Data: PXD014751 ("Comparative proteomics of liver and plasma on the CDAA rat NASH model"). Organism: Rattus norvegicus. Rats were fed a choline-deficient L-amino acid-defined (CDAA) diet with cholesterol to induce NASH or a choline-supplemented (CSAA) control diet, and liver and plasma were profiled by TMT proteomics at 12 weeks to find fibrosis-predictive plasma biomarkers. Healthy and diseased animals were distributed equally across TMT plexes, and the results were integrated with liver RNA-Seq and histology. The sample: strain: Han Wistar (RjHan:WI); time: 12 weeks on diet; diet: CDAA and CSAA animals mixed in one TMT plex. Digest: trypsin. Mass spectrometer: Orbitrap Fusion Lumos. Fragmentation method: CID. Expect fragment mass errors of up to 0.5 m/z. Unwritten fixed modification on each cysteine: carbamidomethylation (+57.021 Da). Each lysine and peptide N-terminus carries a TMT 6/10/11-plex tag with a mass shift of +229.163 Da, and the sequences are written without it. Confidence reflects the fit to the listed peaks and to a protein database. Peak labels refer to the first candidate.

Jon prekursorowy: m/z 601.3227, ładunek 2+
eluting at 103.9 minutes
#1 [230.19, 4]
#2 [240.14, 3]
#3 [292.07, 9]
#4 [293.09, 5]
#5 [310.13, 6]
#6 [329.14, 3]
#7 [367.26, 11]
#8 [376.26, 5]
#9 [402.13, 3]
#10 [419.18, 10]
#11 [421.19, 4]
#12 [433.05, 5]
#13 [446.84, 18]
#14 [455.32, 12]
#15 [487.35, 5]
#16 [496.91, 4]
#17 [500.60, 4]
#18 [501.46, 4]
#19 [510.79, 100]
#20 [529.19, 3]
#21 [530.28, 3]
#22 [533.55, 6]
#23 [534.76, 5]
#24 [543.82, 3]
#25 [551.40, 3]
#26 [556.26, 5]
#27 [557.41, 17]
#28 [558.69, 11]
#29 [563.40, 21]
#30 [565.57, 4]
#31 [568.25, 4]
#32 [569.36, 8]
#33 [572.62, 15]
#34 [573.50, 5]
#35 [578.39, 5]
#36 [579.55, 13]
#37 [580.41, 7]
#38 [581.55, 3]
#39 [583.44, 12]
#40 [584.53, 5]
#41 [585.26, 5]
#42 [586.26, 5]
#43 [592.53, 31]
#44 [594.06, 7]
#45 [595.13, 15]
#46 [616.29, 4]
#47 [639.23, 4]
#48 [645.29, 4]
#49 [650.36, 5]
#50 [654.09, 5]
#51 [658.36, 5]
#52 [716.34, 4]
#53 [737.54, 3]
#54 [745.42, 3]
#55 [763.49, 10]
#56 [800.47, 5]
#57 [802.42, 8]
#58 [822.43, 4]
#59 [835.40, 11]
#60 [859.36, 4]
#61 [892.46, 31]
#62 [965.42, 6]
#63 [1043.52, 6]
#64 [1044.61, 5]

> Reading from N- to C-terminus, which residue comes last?
That is tyrosine (Y).

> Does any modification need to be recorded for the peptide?
None to report.

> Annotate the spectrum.
* 310.13 = y2
* 639.23 = y5
* 835.40 = y7
* 367.26 = b1
* 563.40 = b3
* 650.36 = b4
* 763.49 = b5
* 892.46 = b6
* 446.84 = b6++
* 510.79 = b7++
* 292.07 = y2-H2O
* 421.19 = y3-H2O
* 745.42 = b5-H2O
* 592.53 = parent-H2O++

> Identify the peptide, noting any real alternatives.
{"HPVSLEQY": "98%"}

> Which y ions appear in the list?
y2, y5 and y7.

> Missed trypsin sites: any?
It has none.